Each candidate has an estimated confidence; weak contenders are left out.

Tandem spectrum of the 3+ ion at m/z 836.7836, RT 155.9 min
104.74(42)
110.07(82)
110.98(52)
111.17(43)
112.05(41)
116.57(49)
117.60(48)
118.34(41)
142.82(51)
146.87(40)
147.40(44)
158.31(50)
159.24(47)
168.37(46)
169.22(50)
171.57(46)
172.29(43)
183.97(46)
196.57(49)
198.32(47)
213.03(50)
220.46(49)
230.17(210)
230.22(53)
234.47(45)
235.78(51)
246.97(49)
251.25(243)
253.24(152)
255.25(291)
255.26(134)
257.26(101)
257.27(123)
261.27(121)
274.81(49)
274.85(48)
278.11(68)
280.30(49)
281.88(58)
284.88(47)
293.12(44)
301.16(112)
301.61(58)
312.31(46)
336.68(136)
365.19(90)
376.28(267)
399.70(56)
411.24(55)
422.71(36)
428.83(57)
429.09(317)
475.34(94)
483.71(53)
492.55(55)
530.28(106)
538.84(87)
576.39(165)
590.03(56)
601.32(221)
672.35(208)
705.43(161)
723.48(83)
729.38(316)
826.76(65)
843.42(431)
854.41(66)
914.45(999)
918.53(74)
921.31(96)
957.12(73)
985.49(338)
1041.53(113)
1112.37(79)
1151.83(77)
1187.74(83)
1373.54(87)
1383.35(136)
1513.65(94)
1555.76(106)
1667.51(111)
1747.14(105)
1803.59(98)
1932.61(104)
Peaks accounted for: [(230.17, "cleaved tag"), (376.28, "y_1"), (475.34, "y_2"), (530.28, "b_3"), (576.39, "y_3"), (601.32, "b_4"), (672.35, "b_5"), (705.43, "y_4"), (729.38, "b_6"), (843.42, "b_7"), (914.45, "b_8"), (985.49, "b_9")]
Top candidate: [+229.1629]-ADNAAGNAAIDSLLNYETVK[+229.1629]
Chance of being right: 99%
Other possibilities: none found
Molecular formula: C103[13C]8H180N26[15N]2O37 | Monoisotopic mass: 2507.3273 Da | Backbone bonds with an ion: 11 of 19 | From protein: Iron-sulfur clusters transporter ABCB7, mitochondrial (A0A3Q2DCJ0) | Protein's organism: Cyprinodon variegatus | Stretches of unproven order: A1-N3, I10-Y16

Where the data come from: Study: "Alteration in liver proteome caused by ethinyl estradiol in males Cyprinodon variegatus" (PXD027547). The specimen is from Cyprinodon variegatus. Experimental condition: run type: fraction series; material: liver; sex: male; TMT mix: 5 ethinyl estradiol 100 ng/L pools and 5 solvent control (DMSO) pools; time: 7 days exposure. The proteins underwent trypsin digestion. Instrument | LTQ Orbitrap Elite.